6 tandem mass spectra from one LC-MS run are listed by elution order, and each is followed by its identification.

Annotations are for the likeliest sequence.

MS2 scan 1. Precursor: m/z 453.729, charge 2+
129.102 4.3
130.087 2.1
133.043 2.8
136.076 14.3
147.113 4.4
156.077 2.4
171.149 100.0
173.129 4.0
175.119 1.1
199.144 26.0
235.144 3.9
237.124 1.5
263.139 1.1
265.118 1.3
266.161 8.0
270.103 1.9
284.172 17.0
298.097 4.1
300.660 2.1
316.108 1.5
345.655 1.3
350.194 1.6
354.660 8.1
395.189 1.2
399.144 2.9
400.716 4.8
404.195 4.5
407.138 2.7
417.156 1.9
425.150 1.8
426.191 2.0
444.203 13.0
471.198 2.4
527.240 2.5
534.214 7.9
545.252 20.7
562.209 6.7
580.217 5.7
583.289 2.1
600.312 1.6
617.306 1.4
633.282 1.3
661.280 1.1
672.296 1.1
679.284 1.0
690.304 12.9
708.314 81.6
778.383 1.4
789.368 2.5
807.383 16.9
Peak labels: 147.113 is y1, 284.172 is y2, 444.203 is y3, 545.252 is y4, 708.314 is y5, 354.660 is y5 2+, 807.383 is y6, 404.195 is y6 2+, 199.144 is b2, 129.102 is y1-H2O, 130.087 is y1-NH3, 266.161 is y2-H2O, 426.191 is y3-H2O, 527.240 is y4-H2O, 690.304 is y5-H2O, 345.655 is y5-H2O 2+, 789.368 is y6-H2O, 395.189 is y6-H2O 2+, 171.149 is a2, 235.144 is int VY-CO, 237.124 is int YT-CO, 263.139 is int VY, 265.118 is int YT, 270.103 is int C[Carbamidomethyl]H-CO, 298.097 is int C[Carbamidomethyl]H, 399.144 is int TC[Carbamidomethyl]H, 407.138 is int YTC[Carbamidomethyl]-H2O, 425.150 is int YTC[Carbamidomethyl], 562.209 is int YTC[Carbamidomethyl]H, 133.043 is C(cam) immonium, 136.076 is Y immonium
Match: VVYTC[Carbamidomethyl]HK
Assignment confidence: 99%
Not ruled out: none close
Mods: carbamidomethylation on C5
Intensity explained: 89%
Backbone bonds with an ion: 6 of 6
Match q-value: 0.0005
From protein: Sushi domain-containing protein (A0A8C4NNZ1)
Residues the ladder does not order: none

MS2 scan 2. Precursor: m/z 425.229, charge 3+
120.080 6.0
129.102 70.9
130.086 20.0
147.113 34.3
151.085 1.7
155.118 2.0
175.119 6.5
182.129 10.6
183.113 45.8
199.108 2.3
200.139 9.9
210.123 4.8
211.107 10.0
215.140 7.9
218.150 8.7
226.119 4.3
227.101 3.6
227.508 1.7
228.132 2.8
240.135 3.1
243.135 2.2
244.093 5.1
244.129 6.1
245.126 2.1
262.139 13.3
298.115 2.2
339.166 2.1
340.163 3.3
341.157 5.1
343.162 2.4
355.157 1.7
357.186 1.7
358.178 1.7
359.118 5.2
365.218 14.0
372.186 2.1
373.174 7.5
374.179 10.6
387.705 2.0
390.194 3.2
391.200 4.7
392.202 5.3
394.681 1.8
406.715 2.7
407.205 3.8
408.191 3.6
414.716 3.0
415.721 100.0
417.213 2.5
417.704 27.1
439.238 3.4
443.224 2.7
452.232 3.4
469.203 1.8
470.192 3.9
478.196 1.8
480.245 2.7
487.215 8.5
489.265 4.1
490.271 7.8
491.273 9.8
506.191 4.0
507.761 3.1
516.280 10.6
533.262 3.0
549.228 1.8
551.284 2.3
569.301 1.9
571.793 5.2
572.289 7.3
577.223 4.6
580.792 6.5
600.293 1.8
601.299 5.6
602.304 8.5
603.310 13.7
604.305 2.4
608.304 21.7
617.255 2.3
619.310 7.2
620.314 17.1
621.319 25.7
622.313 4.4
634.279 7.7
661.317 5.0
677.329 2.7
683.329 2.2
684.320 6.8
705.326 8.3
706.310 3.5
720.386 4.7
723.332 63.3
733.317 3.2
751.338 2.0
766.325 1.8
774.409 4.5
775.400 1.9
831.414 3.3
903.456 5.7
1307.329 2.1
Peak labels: 147.113 is y1, 262.139 is y2, 533.262 is y4, 661.317 is y5, 774.409 is y6, 387.705 is y6 2+, 903.456 is y7, 452.232 is y7 2+, 516.280 is y8 2+, 580.792 is y9 2+, 243.135 is b2, 129.102 is y1-H2O, 130.086 is y1-NH3, 244.129 is y2-H2O, 443.224 is y7-H2O 2+, 507.761 is y8-NH3 2+, 571.793 is y9-H2O 2+, 572.289 is y9-NH3 2+, 215.140 is a2
Match: LEKELQDRDK
Assignment confidence: 95%
Not ruled out: none close
Mods: none
Intensity explained: 25%
Backbone bonds with an ion: 8 of 9
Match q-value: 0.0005
From protein: C1q domain-containing protein (LOC127368403, A0A8C4E9R9)
Residues the ladder does not order: D7-R8
Apparently also in the isolation window: KDGADFAK, 2+, precursor 426.22. Ions: 218.150 is y2, 365.218 is y3, 372.186 is b4, 480.245 is y4, 487.215 is b5, 551.284 is y5, 608.304 is y6, 634.279 is b6, 723.332 is y7

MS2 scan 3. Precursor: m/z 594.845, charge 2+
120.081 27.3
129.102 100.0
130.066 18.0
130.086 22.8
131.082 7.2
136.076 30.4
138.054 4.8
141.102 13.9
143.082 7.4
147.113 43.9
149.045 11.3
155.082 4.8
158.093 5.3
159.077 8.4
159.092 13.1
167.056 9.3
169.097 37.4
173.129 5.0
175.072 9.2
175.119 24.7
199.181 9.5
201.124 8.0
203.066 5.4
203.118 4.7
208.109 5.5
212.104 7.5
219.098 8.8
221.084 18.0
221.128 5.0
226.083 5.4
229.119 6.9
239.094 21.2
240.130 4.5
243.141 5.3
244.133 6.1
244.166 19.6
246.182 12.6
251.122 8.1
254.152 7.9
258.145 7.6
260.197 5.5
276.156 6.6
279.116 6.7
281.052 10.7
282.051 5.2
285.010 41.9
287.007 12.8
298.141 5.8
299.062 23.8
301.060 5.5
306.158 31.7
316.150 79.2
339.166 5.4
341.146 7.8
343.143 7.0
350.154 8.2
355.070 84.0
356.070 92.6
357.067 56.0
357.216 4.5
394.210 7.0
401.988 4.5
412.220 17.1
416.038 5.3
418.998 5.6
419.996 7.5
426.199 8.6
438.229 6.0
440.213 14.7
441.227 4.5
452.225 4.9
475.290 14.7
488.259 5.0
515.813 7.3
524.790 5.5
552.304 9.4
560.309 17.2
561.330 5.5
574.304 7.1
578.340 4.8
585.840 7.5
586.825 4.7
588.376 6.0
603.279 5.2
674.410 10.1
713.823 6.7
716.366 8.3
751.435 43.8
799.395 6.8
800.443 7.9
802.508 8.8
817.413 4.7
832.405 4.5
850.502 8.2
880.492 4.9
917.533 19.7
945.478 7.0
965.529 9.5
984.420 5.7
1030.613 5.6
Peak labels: 147.113 is y1, 276.156 is y2, 561.330 is y5, 674.410 is y6, 802.508 is y7, 917.533 is y8, 1030.613 is y9, 515.813 is y9 2+, 159.077 is b2, 258.145 is b5 2+, 129.102 is y1-H2O, 130.086 is y1-NH3, 254.152 is b3-H2O, 131.082 is a2, 244.166 is a3, 585.840 is parent-H2O 2+
Match: GTIDKLTALEK
Assignment confidence: 90%
Not ruled out: none close
Mods: none
Intensity explained: 20%
Backbone bonds with an ion: 7 of 10
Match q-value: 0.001
From protein: Lumican (A0A8C4ISM2)
Residues the ladder does not order: G1-T2, T7-L9

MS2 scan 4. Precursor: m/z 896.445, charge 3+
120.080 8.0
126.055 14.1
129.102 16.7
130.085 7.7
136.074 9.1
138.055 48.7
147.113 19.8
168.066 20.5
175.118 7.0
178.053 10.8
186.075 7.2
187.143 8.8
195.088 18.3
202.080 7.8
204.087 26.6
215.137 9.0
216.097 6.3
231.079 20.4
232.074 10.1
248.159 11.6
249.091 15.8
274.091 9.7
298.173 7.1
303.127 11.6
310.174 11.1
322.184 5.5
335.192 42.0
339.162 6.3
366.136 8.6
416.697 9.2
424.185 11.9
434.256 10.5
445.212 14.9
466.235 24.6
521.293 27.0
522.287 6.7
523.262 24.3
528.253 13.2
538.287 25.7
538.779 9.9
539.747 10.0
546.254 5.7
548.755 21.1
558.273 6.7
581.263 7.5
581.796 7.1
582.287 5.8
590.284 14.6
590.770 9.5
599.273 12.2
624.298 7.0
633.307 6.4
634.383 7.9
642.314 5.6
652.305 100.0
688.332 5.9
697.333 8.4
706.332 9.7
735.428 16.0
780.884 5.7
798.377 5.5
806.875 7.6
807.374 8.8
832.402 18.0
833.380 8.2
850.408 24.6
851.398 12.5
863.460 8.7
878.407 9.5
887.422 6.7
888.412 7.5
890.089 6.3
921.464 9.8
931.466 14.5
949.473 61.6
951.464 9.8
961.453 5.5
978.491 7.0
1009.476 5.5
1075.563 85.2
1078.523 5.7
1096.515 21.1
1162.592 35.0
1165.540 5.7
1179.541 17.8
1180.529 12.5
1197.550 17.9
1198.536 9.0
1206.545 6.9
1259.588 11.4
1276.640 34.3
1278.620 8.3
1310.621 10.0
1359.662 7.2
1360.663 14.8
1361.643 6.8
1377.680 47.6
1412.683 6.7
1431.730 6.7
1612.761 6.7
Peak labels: 147.113 is y1, 248.159 is y2, 335.192 is y3, 434.256 is y4, 521.293 is y5, 634.383 is y6, 735.428 is y7, 978.491 is y9, 1075.563 is y10, 538.287 is y10 2+, 1162.592 is y11, 581.796 is y11 2+, 1276.640 is y12, 1377.680 is y13, 195.088 is b2, 523.262 is b5, 652.305 is b6, 850.408 is b8, 949.473 is b9, 1096.515 is b10, 548.755 is b10 2+, 1197.550 is b11, 599.273 is b11 2+, 1310.621 is b12, 1612.761 is b15, 806.875 is b15 2+, 129.102 is y1-H2O, 130.085 is y1-NH3, 1259.588 is y12-NH3, 1359.662 is y13-H2O, 1360.663 is y13-NH3, 204.087 is b4-NH3 2+, 832.402 is b8-H2O, 833.380 is b8-NH3, 416.697 is b8-H2O 2+, 931.466 is b9-H2O, 466.235 is b9-H2O 2+, 539.747 is b10-H2O 2+, 1179.541 is b11-H2O, 1180.529 is b11-NH3, 590.284 is b11-H2O 2+, 590.770 is b11-NH3 2+, 697.333 is b13-H2O 2+, 798.377 is b15-NH3 2+, 187.143 is int TL-CO, 202.080 is int NS, 215.137 is int TL, 216.097 is int TN, 231.079 is int M[Oxidation]T-H2O, 249.091 is int M[Oxidation]T, 298.173 is int PTV, 303.127 is int TNS, 445.212 is int PTVM[Oxidation], 642.314 is int PDQTLS, 807.374 is b15 2+ isotope
Match: HGTQVEPTVM[Oxidation]TLTNSPDQTLSVSTK
Assignment confidence: 99%
Not ruled out: none close
Mods: oxidation on M10
Intensity explained: 72%
Backbone bonds with an ion: 19 of 24
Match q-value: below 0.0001
From protein: Complement component C8 gamma chain (CO8G, E6ZIH6)
Residues the ladder does not order: H1-G2, T3-V5, P7-T8, D17-Q18

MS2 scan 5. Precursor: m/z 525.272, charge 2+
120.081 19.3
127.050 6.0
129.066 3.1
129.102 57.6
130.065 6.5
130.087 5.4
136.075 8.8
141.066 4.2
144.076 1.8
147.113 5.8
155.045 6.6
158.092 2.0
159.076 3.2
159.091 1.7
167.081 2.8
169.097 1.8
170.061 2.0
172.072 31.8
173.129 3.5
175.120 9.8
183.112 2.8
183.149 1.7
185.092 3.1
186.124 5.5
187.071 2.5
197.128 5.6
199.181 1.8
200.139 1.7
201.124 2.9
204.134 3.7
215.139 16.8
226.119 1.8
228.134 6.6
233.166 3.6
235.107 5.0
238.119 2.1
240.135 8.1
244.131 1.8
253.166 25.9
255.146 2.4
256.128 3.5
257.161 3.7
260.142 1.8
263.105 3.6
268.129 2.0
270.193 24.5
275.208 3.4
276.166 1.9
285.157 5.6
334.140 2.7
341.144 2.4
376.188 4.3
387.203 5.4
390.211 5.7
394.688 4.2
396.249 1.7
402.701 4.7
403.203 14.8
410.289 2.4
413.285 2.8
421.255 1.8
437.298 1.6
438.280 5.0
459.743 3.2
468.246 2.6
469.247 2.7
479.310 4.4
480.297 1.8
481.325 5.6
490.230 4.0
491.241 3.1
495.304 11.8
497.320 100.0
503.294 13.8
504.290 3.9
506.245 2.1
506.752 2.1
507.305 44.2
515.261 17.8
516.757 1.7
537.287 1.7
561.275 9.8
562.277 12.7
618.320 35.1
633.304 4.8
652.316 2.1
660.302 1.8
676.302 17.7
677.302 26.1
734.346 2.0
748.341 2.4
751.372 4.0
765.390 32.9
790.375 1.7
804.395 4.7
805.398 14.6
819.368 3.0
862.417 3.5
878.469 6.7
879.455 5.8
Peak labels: 175.120 is y1, 276.166 is y2, 390.211 is y3, 503.294 is y4, 618.320 is y5, 765.390 is y6, 878.469 is y7, 172.072 is b2, 285.157 is b3, 158.092 is y1-NH3, 155.045 is b2-NH3, 268.129 is b3-NH3, 144.076 is a2, 257.161 is a3, 516.757 is parent-NH3 2+, 376.188 is int LFD, 490.230 is int NLFD, 120.081 is F immonium
Match: GNLFDINTR
Assignment confidence: 99%
Not ruled out: none close
Mods: none
Intensity explained: 23%
Backbone bonds with an ion: 7 of 8
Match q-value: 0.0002
From protein: Vitellogenin domain-containing protein (pum2, A0A8C4GTF6)
Residues the ladder does not order: G1-N2

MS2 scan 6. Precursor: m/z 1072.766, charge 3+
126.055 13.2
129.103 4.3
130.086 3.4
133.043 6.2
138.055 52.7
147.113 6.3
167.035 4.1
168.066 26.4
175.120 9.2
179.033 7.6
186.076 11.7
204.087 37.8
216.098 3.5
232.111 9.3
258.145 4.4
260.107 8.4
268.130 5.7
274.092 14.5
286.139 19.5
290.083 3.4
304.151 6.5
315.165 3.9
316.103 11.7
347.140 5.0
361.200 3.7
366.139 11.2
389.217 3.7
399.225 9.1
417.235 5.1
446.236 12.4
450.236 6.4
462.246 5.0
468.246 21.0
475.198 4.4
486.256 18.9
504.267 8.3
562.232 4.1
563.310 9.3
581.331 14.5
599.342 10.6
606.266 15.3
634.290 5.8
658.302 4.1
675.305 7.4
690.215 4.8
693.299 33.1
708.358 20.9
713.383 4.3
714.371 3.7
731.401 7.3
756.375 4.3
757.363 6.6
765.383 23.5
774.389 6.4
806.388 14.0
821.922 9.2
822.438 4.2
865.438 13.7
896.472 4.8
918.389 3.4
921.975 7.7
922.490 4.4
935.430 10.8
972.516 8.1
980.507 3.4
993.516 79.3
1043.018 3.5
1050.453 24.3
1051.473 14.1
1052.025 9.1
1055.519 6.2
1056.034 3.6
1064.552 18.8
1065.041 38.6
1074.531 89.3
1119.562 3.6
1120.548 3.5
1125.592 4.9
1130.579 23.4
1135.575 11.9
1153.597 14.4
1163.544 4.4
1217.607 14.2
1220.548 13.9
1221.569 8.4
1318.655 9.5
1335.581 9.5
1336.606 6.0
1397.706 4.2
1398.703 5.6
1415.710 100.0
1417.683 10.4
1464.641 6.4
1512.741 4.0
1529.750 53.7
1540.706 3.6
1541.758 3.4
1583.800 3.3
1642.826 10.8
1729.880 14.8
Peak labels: 147.113 is y1, 389.217 is y3, 446.236 is y4, 606.266 is y5, 693.299 is y6, 806.388 is y7, 935.430 is y8, 1050.453 is y9, 1163.544 is y10, 1220.548 is y11, 1335.581 is y12, 1464.641 is y13, 260.107 is b2, 347.140 is b3, 475.198 is b4, 562.232 is b5, 675.305 is b6, 774.389 is b7, 129.103 is y1-H2O, 130.086 is y1-NH3, 258.145 is y2-NH3, 918.389 is y8-NH3, 756.375 is b7-H2O, 757.363 is b7-NH3, 133.043 is a1, 232.111 is a2
Match: C[Carbamidomethyl]VSQSLVC[Carbamidomethyl]NGDQDC[Carbamidomethyl]EEDGLDELSC[Carbamidomethyl]GNQK
Assignment confidence: 99%
Not ruled out: none close
Mods: carbamidomethylation on C1, carbamidomethylation on C8, carbamidomethylation on C14 and carbamidomethylation on C24
Intensity explained: 18%
Backbone bonds with an ion: 18 of 27
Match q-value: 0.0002
From protein: Complement component C7 (c7a, A0A8C4FDD5)
Residues the ladder does not order: C1-V2, C8-E15, N26-Q27

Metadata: The sample derives from Dicentrarchus labrax. Sample conditions: material: blood serum. The proteins were cleaved with trypsin. Run on Orbitrap Exploris 480.